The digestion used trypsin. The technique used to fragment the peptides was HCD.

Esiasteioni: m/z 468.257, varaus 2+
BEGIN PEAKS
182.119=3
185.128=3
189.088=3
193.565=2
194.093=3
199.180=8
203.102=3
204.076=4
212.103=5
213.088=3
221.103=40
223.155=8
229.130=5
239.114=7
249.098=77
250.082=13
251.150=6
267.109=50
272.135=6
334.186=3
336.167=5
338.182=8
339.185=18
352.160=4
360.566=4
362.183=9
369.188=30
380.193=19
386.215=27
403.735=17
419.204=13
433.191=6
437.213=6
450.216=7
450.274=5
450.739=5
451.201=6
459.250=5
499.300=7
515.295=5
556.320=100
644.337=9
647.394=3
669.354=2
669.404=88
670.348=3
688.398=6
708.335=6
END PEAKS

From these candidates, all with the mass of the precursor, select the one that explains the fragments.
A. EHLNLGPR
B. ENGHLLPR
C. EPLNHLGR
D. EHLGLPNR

Candidate D. Number of matched b and y ions: 5 for A, 1 for B, 1 for C and 8 for D.

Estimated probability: 99%
Ions assigned: 386.215 y_3, 499.300 y_4, 556.320 y_5, 669.404 y_6, 403.735 y_7++, 267.109 b_2, 380.193 b_3, 437.213 b_4, 272.135 y_2-NH3, 369.188 y_3-NH3, 249.098 b_2-H2O, 362.183 b_3-H2O, 419.204 b_4-H2O, 239.114 a_2, 459.250 precursor-H2O++, 212.103 internal-PN, 223.155 internal-HL-CO, 251.150 internal-HL